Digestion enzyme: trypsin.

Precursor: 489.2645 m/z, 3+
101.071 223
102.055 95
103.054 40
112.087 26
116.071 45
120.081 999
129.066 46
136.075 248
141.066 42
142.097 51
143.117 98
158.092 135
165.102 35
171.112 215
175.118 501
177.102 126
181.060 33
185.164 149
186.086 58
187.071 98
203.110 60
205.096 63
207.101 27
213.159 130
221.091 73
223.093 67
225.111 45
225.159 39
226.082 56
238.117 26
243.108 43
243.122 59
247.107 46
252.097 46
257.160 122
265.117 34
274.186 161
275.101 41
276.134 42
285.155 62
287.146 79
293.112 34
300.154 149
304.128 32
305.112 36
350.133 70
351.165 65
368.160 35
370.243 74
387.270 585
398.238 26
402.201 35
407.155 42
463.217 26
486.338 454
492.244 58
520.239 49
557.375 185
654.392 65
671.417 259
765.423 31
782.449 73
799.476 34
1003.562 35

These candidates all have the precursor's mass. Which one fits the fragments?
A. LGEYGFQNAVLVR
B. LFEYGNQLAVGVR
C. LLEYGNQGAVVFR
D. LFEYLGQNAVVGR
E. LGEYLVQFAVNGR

A
b and y ions matched to peaks: 12 for A, 2 for B, 1 for C, 1 for D and 5 for E.

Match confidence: 99%
Assignments: 175.118 [y1 +R], 274.186 [y2 +V], 387.270 [y3 +L], 486.338 [y4 +V], 557.375 [y5 +A], 671.417 [y6 +N], 799.476 [y7 +Q], 1003.562 [y9 +GF], 171.112 [b2 +LG], 300.154 [b3 +E], 463.217 [b4 +Y], 520.239 [b5 +G], 158.092 [y1-NH3], 257.160 [y2-NH3], 370.243 [y3-NH3], 654.392 [y6-NH3], 782.449 [y7-NH3], 143.117 [a2], 492.244 [a5], 177.102 [internal GF-CO], 185.164 [internal VL-CO], 186.086 [internal NA], 187.071 [internal GE], 205.096 [internal GF], 213.159 [internal VL], 221.091 [internal YG], 243.108 [internal QN], 265.117 [internal EY-CO], 275.101 [internal EY-H2O], 276.134 [internal FQ], 285.155 [internal NAV], 293.112 [internal EY], 350.133 [internal GEY], 368.160 [internal YGF], 398.238 [internal NAVL], 407.155 [internal GEYG], 101.071 [imm Q], 102.055 [imm E], 112.087 [imm R-NH3], 120.081 [imm F], 136.075 [imm Y]